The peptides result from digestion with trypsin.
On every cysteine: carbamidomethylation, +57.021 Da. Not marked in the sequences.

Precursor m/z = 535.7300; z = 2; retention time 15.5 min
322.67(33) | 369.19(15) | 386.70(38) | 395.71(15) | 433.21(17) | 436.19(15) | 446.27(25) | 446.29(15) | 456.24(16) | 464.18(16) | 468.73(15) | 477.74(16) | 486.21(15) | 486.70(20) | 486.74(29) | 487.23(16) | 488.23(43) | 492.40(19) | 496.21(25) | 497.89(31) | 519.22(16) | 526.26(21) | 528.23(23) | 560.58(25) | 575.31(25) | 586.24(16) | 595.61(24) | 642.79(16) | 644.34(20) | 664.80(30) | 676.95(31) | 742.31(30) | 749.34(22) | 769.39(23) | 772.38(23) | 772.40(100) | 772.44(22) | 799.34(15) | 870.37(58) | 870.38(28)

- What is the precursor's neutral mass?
  The m/z less the proton mass (1.00728), all multiplied by 2, is 1069.445 Da.

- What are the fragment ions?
  322.67 (y6-H3PO4(2+)), 386.70 (y8-H3PO4(2+)), 446.27 (y4), 486.74 (parent-H3PO4(2+)), 575.31 (y5), 644.34 (y6-H3PO4), 742.31 (y6), 772.40 (y8-H3PO4), 799.34 (y7), 870.37 (y8)

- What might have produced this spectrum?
  AEAGS[Phospho]ETLGR (secure, 98%)

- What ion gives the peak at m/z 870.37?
  At m/z 870.37 the ion is y8, which denotes the last 8 residues (AGSETLGR), charge 1+.

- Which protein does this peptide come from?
  Protein TASOR 2 (TASOR2, Q5VWN6), residues 1803 to 1812.

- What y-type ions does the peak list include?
  y4, y5, y6, y7 and y8.

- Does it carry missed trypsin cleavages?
  No, none.